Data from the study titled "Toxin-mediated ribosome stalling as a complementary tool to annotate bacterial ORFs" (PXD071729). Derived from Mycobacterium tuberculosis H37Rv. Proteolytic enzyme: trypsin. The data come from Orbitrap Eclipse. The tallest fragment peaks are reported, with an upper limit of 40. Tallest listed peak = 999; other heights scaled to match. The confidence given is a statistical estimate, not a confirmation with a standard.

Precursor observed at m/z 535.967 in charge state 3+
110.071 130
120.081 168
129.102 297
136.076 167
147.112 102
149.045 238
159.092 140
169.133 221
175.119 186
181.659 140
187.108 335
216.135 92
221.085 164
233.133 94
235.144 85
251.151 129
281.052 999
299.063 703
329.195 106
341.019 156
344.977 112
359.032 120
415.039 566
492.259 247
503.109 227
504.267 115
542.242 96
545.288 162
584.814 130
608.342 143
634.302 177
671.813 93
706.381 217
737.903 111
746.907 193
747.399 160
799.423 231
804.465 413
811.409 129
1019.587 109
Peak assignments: {"y1": 147.112, "y6": 608.342, "y8": 804.465, "y10": 1019.587, "y15^2": 746.907, "y1-H2O": 129.102, "y2-H2O": 216.135, "y15-H2O^2": 737.903, "imm(F)": 120.081}
Sequence: LGTSDISKPVGLGFSK [90%]
Modified residues: none
Formula: C72H120N18O23
Bonds covered: 5 of 15
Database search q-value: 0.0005
Protein match: ATP-dependent Clp protease ATP-binding subunit ClpC1 (clpC1, P9WPC9)
Organism: Mycobacterium tuberculosis
Peptide ends: one end was not made by the enzyme